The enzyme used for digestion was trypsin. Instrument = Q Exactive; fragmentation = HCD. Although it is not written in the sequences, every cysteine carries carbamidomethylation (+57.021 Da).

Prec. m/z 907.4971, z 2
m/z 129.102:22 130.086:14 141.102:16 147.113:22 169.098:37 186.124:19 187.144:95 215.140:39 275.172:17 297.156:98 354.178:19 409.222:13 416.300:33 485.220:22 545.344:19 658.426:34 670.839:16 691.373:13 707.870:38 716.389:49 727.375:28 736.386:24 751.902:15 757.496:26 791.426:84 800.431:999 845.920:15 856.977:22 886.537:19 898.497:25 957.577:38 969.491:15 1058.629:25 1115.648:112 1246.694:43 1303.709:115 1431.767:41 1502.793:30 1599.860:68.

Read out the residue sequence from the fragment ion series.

The precursor is at m/z 907.4971, its charge is 2+, and its neutral mass is 1812.980 Da.

In the y series, reading runs from the C-terminus and begins at water plus a proton (19.018):
y1 147.113: +128.095 = K
y3 416.300: +269.187 = possibly L/I + R
y4 545.344: +129.044 = E
y5 658.426: +113.082 = L/I
y6 757.496: +99.070 = V
y7 886.537: +129.041 = E
y8 957.577: +71.040 = A
y9 1058.629: +101.052 = T
y10 1115.648: +57.019 = G
y11 1246.694: +131.046 = M
y12 1303.709: +57.015 = G
y13 1431.767: +128.058 = Q
y14 1502.793: +71.026 = A
y15 1599.860: +97.067 = P
How far from the last y ion to MH+? 214.13 = possibly L/I + T

What the steps support is [214.13]PAQGMGTAEVLE[269.187]K; they leave the rest open. Read L as L or I.

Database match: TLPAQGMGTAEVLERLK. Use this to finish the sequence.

TL accounts for the 214.13 gap (calc. 214.132).
RL accounts for the 269.187 gap (calc. 269.185).
Its calculated mass is 1812.977 Da, and the precursor gives 1812.980.

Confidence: confident
Fragment assignments: [(800.431, "y15^2+"), (1303.709, "y12"), (1115.648, "y10"), (297.156, "int PAQ"), (187.144, "a2"), (791.426, "y15-H2O^2+"), (1599.860, "y15"), (716.389, "y13^2+"), (1246.694, "y11"), (1431.767, "y13"), (215.140, "b2"), (707.870, "y13-NH3^2+"), (957.577, "y8"), (169.098, "int PA"), (658.426, "y5"), (416.300, "y3"), (1502.793, "y14"), (757.496, "y6"), (898.497, "p-H2O^2+"), (1058.629, "y9"), (147.113, "y1"), (856.977, "y16^2+"), (129.102, "y1-H2O"), (485.220, "int PAQGM"), (354.178, "int PAQG"), (545.344, "y4"), (886.537, "y7"), (141.102, "int PA-CO"), (751.902, "y14^2+"), (130.086, "y1-NH3")]